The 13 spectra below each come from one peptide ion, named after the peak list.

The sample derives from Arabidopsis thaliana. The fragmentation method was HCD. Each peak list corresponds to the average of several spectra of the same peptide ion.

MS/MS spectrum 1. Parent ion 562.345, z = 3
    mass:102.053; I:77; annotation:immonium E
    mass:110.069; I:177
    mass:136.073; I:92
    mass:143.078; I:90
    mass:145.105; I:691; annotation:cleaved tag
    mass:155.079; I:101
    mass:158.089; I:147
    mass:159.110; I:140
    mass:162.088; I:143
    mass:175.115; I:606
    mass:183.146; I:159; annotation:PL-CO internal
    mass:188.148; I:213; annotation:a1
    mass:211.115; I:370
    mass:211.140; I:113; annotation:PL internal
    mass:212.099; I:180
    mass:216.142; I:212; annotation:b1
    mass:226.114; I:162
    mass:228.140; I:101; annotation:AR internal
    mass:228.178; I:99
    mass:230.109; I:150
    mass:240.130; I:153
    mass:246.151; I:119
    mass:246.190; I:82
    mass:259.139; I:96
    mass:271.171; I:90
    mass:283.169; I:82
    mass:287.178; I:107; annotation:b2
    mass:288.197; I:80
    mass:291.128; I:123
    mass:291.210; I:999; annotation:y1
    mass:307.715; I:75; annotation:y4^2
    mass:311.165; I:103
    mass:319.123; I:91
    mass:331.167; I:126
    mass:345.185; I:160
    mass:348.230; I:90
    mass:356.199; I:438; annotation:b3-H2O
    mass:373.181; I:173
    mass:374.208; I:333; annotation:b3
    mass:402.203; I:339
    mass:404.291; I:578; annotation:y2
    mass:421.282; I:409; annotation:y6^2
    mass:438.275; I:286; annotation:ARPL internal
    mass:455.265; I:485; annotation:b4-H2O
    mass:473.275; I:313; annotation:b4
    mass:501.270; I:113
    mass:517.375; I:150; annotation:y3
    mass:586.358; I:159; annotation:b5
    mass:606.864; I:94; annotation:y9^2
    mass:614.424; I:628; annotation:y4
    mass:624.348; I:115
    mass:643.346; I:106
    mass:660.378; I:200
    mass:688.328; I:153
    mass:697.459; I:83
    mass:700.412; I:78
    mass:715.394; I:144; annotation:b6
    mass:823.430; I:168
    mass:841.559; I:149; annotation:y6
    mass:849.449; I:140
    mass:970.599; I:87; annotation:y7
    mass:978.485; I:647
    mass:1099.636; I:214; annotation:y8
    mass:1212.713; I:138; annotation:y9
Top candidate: [+144.1021]-AASVIEEARPLLK[+144.1021] 99%

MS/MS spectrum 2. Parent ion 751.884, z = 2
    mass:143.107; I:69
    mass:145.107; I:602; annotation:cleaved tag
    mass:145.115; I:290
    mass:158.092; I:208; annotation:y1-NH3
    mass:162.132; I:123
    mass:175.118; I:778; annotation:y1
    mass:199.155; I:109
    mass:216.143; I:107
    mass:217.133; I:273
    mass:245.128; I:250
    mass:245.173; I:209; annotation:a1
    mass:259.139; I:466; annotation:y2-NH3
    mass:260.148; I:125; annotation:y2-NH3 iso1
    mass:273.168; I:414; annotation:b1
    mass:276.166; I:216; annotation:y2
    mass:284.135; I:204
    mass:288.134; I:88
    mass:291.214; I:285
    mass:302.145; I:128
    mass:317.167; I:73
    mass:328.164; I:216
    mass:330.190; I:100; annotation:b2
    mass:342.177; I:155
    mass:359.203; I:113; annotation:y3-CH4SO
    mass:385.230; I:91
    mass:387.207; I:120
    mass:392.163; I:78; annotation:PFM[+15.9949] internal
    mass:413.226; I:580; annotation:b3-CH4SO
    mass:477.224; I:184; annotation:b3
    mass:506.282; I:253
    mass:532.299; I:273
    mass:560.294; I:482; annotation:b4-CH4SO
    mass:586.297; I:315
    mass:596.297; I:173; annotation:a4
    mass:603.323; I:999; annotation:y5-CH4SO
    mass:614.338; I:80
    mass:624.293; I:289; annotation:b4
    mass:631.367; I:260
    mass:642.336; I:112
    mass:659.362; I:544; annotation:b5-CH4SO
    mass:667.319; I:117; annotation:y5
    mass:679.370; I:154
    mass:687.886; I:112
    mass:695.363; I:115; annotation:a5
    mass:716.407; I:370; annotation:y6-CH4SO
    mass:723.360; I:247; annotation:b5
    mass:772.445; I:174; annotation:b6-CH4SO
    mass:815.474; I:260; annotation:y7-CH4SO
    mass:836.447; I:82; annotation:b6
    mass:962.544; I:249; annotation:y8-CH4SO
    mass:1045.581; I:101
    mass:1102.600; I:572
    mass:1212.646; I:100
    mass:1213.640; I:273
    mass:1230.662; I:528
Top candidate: [+144.1021]-QGM[+15.9949]FVIPFM[+15.9949]TR 99%

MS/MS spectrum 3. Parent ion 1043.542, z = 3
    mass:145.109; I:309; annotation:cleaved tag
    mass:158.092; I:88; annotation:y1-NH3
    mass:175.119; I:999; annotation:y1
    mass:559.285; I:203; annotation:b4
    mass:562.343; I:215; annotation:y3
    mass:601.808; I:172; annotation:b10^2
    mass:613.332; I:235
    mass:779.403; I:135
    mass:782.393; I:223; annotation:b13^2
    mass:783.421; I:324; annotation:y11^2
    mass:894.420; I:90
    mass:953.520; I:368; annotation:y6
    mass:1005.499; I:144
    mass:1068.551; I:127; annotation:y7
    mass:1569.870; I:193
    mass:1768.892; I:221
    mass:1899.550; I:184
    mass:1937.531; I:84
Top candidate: [+144.1021]-LEGDRESTLGFVDLLRDDYVEK[+144.1021]DR 90%

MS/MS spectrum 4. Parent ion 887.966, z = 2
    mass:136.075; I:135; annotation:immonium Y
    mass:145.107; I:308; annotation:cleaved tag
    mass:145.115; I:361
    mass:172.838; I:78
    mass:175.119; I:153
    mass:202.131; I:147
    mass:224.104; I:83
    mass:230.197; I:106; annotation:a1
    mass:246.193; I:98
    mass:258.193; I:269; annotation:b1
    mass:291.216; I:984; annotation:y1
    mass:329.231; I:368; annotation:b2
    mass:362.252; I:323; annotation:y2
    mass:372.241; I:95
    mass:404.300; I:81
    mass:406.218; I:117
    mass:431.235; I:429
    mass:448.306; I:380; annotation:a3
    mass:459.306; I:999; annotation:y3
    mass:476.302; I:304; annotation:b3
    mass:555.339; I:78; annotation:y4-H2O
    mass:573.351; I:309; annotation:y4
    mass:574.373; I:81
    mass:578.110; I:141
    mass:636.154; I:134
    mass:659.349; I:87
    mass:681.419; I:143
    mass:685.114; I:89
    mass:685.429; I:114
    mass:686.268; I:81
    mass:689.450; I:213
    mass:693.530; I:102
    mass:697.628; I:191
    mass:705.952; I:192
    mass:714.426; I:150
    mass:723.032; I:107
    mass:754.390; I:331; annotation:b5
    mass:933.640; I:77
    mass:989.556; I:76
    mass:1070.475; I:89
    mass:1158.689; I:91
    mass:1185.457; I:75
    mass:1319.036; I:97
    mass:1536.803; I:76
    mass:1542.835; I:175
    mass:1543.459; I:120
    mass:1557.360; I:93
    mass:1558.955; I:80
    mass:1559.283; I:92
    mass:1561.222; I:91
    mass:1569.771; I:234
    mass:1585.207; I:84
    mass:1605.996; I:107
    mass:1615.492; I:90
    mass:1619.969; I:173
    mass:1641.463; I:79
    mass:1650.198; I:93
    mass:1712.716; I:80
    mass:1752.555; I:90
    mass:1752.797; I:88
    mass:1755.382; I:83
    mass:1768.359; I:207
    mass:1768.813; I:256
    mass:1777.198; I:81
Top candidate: [+144.1021]-LAFYDYIGN[+0.9840]NPAK[+144.1021] 99%

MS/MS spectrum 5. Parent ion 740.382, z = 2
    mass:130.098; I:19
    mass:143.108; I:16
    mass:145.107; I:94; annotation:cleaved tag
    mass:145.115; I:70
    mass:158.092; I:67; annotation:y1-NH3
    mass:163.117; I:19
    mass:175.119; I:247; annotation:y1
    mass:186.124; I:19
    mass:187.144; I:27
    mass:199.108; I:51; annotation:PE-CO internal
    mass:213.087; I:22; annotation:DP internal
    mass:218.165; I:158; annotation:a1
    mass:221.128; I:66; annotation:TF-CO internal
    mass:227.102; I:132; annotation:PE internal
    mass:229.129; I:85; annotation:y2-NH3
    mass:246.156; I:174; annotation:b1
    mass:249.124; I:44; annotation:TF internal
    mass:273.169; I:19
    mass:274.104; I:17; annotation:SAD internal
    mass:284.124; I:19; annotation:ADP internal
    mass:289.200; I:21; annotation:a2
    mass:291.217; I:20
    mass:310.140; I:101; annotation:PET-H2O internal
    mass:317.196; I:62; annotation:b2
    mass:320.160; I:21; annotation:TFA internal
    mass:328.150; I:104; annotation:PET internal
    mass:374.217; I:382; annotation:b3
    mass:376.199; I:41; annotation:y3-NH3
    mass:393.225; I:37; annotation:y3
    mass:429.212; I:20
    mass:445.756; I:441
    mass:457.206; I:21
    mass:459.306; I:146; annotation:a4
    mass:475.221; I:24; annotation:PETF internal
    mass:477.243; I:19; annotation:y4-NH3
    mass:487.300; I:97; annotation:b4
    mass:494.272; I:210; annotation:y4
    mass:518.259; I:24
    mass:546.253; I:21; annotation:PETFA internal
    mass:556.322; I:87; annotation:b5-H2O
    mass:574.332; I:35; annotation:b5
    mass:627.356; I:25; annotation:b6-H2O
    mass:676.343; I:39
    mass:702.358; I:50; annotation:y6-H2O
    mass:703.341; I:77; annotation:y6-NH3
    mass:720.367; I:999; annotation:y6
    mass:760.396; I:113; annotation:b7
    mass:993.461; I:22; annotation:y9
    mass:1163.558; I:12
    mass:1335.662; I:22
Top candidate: [+144.1021]-TAGLSADPETFAR 99%

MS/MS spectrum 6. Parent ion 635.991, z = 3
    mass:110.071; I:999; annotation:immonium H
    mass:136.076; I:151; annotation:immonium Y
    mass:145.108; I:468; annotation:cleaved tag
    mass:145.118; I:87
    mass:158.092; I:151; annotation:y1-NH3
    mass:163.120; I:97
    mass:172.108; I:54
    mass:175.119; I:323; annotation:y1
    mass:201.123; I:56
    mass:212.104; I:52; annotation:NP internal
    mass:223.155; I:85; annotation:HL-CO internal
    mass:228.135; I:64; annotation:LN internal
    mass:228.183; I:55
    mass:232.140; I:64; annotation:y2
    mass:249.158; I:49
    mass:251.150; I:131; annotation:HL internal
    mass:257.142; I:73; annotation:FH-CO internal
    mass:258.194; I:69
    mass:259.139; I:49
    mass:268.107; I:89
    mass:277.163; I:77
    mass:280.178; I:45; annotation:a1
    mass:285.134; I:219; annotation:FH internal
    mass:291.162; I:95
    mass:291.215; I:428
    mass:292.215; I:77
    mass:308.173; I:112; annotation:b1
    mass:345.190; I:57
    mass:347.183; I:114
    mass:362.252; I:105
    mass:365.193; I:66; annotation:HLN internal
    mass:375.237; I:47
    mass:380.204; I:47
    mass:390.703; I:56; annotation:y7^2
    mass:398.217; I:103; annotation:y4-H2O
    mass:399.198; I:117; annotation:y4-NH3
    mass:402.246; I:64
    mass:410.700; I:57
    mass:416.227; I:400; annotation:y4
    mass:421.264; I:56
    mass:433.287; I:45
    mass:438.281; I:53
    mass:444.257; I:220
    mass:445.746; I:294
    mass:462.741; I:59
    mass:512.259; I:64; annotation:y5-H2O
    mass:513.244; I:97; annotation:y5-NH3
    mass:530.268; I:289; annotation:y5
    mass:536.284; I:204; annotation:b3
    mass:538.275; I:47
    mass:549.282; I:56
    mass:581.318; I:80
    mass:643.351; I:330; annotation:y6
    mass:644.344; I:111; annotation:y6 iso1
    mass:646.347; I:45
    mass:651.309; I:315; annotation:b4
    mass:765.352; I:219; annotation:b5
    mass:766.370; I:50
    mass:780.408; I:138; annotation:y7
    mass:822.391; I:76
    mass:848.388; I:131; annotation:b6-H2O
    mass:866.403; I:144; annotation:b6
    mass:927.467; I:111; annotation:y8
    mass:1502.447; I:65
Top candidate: [+144.1021]-YLDDNTIFHLNPSGR 99%

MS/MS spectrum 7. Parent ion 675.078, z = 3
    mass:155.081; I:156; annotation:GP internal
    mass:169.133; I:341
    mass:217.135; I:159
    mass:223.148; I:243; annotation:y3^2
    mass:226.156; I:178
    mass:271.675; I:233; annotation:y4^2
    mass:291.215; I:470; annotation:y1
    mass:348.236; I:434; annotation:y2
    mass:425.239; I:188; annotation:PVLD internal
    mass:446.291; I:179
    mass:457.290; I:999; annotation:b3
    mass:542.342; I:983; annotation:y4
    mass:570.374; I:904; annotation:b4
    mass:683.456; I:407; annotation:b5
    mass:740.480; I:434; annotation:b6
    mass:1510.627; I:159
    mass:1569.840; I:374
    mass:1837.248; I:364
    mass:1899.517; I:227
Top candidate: [+144.1021]-IAQIIGPVLDVAFPPGK[+144.1021] 99%

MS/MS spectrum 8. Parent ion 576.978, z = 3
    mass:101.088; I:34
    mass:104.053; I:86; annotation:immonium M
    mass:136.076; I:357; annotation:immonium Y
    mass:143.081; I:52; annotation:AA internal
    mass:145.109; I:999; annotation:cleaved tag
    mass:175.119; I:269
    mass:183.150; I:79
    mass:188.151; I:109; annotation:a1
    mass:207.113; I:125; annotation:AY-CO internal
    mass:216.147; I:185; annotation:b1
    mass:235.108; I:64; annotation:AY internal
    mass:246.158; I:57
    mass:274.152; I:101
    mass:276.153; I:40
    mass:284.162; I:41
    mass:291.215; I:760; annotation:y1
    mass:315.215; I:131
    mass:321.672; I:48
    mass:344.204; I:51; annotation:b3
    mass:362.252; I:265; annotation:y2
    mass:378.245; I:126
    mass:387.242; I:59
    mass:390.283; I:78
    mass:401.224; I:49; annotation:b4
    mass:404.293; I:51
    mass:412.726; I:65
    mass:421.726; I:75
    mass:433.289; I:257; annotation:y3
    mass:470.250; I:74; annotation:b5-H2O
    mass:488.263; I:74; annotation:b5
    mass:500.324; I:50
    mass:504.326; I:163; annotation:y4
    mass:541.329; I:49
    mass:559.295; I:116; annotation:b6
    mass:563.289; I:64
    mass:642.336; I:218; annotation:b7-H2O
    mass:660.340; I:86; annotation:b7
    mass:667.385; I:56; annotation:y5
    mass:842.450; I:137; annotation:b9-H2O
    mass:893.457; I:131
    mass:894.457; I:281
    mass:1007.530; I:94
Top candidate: [+144.1021]-AGAGSATLSMAYAAAK[+144.1021] 99%

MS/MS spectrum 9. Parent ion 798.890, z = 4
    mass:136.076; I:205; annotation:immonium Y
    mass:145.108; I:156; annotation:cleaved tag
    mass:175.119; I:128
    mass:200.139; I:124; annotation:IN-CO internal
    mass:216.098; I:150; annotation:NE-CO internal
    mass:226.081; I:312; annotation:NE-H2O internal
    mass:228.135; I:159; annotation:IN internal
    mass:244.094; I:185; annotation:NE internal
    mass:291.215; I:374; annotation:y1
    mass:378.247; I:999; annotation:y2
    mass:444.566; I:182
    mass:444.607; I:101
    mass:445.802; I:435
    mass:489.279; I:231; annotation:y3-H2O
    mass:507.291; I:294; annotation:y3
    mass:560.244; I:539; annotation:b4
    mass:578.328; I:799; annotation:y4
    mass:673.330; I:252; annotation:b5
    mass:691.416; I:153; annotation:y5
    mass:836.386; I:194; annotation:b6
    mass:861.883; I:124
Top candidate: [+144.1021]-EGNDLYM[+15.9949]EM[+15.9949]K[+144.1021]ESGVINEQNLAESK[+144.1021] 90%

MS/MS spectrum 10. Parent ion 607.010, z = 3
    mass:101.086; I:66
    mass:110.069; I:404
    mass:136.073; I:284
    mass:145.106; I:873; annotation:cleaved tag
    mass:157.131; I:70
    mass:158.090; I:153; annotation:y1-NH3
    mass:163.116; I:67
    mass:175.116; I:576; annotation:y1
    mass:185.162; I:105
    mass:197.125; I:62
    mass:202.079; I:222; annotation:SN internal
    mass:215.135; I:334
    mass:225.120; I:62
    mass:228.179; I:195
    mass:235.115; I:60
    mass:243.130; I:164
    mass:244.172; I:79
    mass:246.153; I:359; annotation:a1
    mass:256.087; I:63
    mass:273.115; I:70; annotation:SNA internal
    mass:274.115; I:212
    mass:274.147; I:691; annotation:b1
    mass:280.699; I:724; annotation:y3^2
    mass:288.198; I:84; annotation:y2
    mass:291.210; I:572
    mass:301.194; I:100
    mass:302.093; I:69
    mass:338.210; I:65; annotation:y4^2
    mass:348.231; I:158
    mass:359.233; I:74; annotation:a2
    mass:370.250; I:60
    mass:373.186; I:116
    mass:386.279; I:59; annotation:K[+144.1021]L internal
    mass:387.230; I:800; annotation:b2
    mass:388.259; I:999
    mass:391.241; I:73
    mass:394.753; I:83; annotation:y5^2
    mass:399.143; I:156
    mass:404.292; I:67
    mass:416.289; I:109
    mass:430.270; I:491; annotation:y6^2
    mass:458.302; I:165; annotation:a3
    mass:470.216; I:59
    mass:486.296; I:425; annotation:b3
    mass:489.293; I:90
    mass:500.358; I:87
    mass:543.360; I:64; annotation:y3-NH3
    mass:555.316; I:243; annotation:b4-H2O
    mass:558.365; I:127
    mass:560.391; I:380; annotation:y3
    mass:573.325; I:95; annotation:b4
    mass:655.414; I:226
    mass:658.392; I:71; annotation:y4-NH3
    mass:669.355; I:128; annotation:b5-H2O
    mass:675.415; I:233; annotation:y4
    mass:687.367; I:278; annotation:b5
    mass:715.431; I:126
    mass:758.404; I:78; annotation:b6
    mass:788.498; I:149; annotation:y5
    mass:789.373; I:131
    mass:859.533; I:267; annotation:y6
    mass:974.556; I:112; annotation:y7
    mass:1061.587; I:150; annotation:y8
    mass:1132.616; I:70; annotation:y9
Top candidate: [+144.1021]-ELVSNASDALDK[+144.1021]LR 99%

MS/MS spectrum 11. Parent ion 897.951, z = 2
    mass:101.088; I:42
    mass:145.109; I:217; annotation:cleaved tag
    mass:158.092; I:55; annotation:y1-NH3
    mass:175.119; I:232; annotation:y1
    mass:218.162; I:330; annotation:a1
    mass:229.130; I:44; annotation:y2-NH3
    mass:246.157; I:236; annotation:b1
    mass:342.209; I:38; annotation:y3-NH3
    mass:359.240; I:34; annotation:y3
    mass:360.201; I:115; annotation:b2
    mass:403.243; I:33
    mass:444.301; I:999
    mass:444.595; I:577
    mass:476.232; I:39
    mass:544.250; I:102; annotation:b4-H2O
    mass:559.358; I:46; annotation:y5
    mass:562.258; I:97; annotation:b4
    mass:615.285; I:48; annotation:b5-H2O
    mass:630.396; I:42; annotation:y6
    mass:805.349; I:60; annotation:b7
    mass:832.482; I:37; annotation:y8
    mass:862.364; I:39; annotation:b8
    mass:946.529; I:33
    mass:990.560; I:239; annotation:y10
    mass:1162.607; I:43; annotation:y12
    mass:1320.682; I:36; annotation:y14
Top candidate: [+144.1021]-TNDSAGDGTTTASILAR 99%

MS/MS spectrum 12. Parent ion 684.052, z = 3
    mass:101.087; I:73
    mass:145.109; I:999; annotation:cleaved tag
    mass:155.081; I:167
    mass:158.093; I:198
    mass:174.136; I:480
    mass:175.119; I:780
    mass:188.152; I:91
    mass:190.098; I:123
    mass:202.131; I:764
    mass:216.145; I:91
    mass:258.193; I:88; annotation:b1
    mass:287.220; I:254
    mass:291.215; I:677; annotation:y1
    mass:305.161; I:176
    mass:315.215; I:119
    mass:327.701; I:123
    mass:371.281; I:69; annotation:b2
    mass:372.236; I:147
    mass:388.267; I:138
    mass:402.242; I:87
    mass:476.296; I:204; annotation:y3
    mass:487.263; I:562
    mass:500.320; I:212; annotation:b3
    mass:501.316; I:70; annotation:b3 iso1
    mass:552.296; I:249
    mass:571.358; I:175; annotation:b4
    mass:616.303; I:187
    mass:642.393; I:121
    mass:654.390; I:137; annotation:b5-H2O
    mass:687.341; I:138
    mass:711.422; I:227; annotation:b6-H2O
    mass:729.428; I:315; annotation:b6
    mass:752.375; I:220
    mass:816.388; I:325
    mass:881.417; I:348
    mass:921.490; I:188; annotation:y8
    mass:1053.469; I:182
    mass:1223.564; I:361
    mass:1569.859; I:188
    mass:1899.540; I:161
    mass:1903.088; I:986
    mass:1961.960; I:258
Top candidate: [+144.1021]-LLEATGISTVPGSGFGQK[+144.1021] 90%

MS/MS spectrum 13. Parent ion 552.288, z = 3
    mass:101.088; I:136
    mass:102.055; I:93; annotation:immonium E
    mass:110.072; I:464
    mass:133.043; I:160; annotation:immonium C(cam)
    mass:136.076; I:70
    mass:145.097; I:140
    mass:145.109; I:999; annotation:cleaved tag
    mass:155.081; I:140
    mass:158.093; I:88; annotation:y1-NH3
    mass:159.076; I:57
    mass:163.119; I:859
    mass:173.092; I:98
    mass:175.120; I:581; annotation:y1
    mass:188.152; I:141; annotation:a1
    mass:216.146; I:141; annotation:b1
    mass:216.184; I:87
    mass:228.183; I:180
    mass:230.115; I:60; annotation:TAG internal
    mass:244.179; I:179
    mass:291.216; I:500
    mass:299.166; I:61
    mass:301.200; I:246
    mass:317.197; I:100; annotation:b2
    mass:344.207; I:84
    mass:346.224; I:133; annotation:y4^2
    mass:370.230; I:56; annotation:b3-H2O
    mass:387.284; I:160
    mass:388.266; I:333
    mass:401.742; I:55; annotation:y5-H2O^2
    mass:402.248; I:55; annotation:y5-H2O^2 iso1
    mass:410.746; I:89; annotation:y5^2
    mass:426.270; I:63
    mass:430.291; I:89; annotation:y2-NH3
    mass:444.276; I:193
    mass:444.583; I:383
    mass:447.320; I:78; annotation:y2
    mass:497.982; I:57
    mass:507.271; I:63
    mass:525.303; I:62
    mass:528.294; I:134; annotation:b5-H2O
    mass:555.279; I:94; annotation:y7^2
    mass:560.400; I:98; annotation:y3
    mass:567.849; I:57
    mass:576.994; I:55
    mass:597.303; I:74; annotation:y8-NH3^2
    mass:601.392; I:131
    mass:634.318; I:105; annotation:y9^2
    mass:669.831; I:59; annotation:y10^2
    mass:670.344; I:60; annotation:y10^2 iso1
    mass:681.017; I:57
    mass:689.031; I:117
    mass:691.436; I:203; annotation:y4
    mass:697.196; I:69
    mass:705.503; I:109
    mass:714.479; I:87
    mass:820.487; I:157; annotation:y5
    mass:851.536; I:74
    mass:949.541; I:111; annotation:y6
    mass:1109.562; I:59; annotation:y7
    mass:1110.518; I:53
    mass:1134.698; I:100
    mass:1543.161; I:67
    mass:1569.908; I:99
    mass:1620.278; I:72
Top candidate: [+144.1021]-ATAGTC[+57.0215]EEMIK[+144.1021]R 99%